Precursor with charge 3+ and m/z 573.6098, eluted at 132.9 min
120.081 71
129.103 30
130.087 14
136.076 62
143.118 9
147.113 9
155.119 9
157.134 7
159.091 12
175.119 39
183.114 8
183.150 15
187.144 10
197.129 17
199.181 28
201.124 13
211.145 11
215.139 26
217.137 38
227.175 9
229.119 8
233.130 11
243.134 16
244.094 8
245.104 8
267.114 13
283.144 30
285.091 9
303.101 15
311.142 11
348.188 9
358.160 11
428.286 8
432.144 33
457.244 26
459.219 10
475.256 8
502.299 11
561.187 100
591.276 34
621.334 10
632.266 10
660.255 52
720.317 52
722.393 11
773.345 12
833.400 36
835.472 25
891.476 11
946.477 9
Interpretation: [Acetyl]-MEEEVLLLEDQNSK (high, 85%); alternatively something unlisted (very low, 15%)
Elemental formula: C72H119N17O29S
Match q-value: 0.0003
Protein match: Myosin-10 (Myh10, Q61879)
Location: 983-996
Species: Mus musculus
Neutral mass: 1717.808 Da
Order not fixed by the main ion series: M1-E2, D10-Q11, N12-S13
Fragment ions: 561.187 b4, 720.317 y6, 660.255 b5, 833.400 y7, 591.276 y5, 432.144 b3, 129.103 y1-18, 303.101 b2, 130.087 y1-17, 773.345 b6, 358.160 int. EEV, 459.219 y4-17, 348.188 y3, 285.091 b2-18, 946.477 y8, 147.113 y1

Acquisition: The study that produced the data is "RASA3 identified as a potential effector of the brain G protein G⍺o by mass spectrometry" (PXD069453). Sample from Mus musculus. Enzyme: trypsin. Analysis was carried out on Q Exactive Plus.